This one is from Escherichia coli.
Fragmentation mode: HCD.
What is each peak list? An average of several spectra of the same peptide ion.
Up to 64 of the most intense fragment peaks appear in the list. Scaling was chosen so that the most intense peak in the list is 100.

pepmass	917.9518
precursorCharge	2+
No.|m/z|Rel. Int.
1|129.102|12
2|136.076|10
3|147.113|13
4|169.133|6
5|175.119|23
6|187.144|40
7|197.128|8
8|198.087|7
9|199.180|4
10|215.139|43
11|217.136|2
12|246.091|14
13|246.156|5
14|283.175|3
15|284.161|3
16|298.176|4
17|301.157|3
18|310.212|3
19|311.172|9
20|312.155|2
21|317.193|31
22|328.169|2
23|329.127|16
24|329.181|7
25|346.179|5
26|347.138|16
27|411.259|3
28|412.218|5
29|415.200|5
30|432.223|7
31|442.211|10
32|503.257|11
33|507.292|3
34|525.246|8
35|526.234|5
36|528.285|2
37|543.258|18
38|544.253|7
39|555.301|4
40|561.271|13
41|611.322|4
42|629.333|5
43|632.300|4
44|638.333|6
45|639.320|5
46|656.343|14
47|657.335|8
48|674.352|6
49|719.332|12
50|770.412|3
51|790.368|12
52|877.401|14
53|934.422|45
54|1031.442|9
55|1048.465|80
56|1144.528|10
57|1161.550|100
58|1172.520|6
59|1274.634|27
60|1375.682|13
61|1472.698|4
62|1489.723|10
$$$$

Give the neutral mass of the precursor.
With 1.00728 as the proton mass, (m/z − 1.00728) × 2 = 1833.889 Da.

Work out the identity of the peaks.
175.119 = y1, 246.156 = y2, 317.193 = y3, 432.223 = y4, 503.257 = y5, 632.300 = y6, 719.332 = y7, 790.368 = y8, 877.401 = y9, 934.422 = y10, 1048.465 = y11, 1161.550 = y12, 1274.634 = y13, 1375.682 = y14, 1489.723 = y15, 215.139 = b2, 346.179 = b3, 561.271 = b5, 674.352 = b6, 1031.442 = y11-NH3, 1144.528 = y12-NH3, 1472.698 = y15-NH3, 197.128 = b2-H2O, 328.169 = b3-H2O, 442.211 = b4-H2O, 543.258 = b5-H2O, 656.343 = b6-H2O, 770.412 = b7-NH3, 187.144 = a2, 246.091 = internal MN, 311.172 = internal NTI-H2O, 329.127 = internal MNT-H2O, 329.181 = internal NTI, 347.138 = internal MNT, 544.253 = b5-H2O 13C, 657.335 = b6-H2O 13C

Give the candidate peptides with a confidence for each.
  TLMNTIINGSASEADAAR - almost certain

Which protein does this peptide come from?
Stringent starvation protein A (sspA, P0ACA3), residues 112 to 129.

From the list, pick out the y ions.
y1, y2, y3, y4, y5, y6, y7, y8, y9, y10, y11, y12, y13, y14 and y15.